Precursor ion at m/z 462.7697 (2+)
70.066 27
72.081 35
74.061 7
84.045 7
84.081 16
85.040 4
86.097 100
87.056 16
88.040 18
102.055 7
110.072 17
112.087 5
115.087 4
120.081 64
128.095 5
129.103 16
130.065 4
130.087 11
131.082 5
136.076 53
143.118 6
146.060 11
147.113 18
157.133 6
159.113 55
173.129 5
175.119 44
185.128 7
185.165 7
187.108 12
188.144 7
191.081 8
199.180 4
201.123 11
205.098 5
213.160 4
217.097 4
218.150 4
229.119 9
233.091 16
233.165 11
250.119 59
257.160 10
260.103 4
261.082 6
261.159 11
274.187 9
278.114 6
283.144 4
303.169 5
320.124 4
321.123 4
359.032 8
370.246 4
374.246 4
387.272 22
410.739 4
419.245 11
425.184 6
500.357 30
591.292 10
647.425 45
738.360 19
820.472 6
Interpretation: NYFIIVR (prob. 99%)
Modifications: none
Formula: C45H69N11O10
Share of listed intensity explained: 57%
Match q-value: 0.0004
Source protein: Dynamin-1-like protein drp-1 (drp-1, Q8WQC9)
Peak labels:
  175.12 y1
  274.19 y2
  387.27 y3
  500.36 y4
  647.43 y5
  278.11 b2
  425.18 b3
  257.16 y2-17
  370.25 y3-17
  260.10 b2-18
  87.06 a1
  250.12 a2
  185.17 internal IV-28
  213.16 internal IV
  233.17 internal FI-28
  261.16 internal FI
  374.25 internal FII
  72.08 Imm-V
  86.10 Imm-L/I
  112.09 Imm-R-17
  120.08 Imm-F
  136.08 Imm-Y

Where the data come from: Organisms in this study: Caenorhabditis elegans and Homo sapiens. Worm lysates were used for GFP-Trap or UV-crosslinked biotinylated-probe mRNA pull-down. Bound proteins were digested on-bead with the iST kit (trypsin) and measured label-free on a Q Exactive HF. The peptides result from digestion with trypsin. MS instrument: Q Exactive HF | fragmentation: HCD.